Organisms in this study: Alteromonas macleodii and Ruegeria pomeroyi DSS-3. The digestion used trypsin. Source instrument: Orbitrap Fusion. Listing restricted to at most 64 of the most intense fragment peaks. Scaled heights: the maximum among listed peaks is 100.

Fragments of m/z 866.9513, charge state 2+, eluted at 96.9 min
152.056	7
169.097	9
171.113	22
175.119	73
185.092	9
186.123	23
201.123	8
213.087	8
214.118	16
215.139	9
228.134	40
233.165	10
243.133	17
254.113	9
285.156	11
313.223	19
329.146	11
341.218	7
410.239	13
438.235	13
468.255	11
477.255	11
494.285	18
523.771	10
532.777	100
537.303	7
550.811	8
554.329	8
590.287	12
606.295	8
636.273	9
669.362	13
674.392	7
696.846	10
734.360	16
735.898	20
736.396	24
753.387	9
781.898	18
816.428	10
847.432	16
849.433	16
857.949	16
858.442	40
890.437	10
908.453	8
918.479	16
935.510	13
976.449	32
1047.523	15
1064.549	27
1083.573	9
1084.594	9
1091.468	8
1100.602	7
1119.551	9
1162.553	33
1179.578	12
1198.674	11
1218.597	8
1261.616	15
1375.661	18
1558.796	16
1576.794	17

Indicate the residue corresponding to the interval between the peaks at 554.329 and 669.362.
Here the gap is 115.033, a match for aspartate (D) with its residue mass of 115.027.

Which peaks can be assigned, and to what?
ion	m/z
b2	171.11
y1	175.12
NV-CO internal	186.12
NV internal	214.12
b3	228.13
GLN internal	285.16
a4	313.22
NVD internal	329.15
b4	341.22
b5-NH3	438.24
y7^2	468.26
y3-NH3	477.26
y3	494.29
y8-H2O^2	523.77
y8^2	532.78
b6-NH3	537.30
b6	554.33
y9^2	590.29
y4-NH3	606.30
b7	669.36
y11^2	696.85
y5-NH3	734.36
y12^2	753.39
y13^2	781.90
parent-H2O^2	857.95
parent-NH3^2	858.44
y7-NH3	918.48
y7	935.51
y8-NH3	1047.52
y8	1064.55
y9-NH3	1162.55
y9	1179.58
y10-NH3	1261.62
y11-NH3	1375.66
b14	1558.80

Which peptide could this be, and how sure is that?
GLGLNVDEALQEYRR (0.99)

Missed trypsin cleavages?
It contains 1, located after R14.

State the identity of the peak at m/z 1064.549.
The identity of the m/z 1064.549 peak is y8: the last 8 residues (EALQEYRR), charge 1+.